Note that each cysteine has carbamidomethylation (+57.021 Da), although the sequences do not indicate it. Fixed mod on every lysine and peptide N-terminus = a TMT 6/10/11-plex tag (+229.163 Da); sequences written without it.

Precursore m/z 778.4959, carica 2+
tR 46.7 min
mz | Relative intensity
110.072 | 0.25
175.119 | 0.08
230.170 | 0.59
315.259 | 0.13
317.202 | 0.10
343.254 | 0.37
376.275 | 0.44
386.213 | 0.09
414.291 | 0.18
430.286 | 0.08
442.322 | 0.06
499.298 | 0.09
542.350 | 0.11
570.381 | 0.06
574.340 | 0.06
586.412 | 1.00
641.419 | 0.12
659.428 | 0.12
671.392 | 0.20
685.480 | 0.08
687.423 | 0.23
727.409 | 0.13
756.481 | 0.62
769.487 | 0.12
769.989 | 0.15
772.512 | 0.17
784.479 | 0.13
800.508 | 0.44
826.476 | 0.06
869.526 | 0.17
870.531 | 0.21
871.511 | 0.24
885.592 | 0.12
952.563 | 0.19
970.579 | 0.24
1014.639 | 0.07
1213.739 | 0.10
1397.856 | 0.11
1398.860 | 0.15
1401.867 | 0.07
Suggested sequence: LAQELSVPLK (99%)
Theoretical neutral mass: 1554.9751 Da; Matched intensity: 66%; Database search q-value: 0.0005; Residues the ladder does not order: P8-L9
Fragment ions:
- y1, 376.275
- y3, 586.412
- y4, 685.480
- y5, 772.512
- y6, 885.592
- y7, 1014.639
- y9, 1213.739
- b1, 343.254
- b2, 414.291
- b3, 542.350
- b4, 671.392
- b5, 784.479
- b6, 871.511
- b7, 970.579
- b7-H2O, 952.563
- a1, 315.259
- a5, 756.481
- precursor-H2O^2+, 769.487
- whole tag, 230.170
- precursor-H2O^2+ isotope, 769.989

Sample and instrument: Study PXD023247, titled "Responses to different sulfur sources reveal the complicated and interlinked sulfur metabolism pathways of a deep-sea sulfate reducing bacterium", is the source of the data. Sampled organism(s): Oceanidesulfovibrio marinus. Conditions of this sample: run type: fraction series; strain: CS1; material: cells. Protease used: trypsin. Recorded with HCD fragmentation (instrument: Q Exactive Plus).